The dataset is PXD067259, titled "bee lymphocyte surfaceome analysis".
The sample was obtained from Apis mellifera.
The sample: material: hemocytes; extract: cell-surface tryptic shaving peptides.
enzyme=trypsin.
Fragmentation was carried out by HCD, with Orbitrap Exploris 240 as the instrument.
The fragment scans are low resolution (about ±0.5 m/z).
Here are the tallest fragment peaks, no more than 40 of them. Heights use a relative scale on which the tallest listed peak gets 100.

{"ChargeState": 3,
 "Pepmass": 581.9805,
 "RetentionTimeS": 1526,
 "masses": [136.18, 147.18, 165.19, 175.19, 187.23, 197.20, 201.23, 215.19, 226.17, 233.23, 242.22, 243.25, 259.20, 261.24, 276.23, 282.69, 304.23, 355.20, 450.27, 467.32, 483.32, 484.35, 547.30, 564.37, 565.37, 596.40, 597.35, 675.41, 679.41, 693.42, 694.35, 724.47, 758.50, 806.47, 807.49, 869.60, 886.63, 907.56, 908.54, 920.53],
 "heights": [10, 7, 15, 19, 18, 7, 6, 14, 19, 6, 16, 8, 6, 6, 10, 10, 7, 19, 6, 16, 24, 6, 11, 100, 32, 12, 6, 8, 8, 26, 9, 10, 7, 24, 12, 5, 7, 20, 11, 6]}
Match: LKPQEQITLEPYER (99%)
Formula: C78H126N20O25 | Theoretical neutral mass: 1742.9203 Da | Explained intensity: 64% | Backbone bonds with an ion: 9 of 13 | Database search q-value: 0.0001 | Source protein: rRNA 2'-O-methyltransferase fibrillarin (551992, A0A7M7TFY8) | Neutral mass: 1742.920 Da | Residues the ladder does not order: L1-K2, P3-E5, P11-Y12
Assigned peaks:
136.18	immonium Y
175.19	y(1)
242.22	b(2)
282.69	y(4)++
304.23	y(2)
467.32	y(3) or b(4)
547.30	y(4)-NH3
564.37	y(4)
565.37	y(4) isotope
596.40	b(5)
597.35	b(5) isotope
675.41	y(5)-H2O
693.42	y(5)
694.35	y(5) isotope
724.47	b(6)
806.47	y(6)
807.49	y(6) isotope
907.56	y(7)
908.54	y(7) isotope
920.53	b(8)-H2O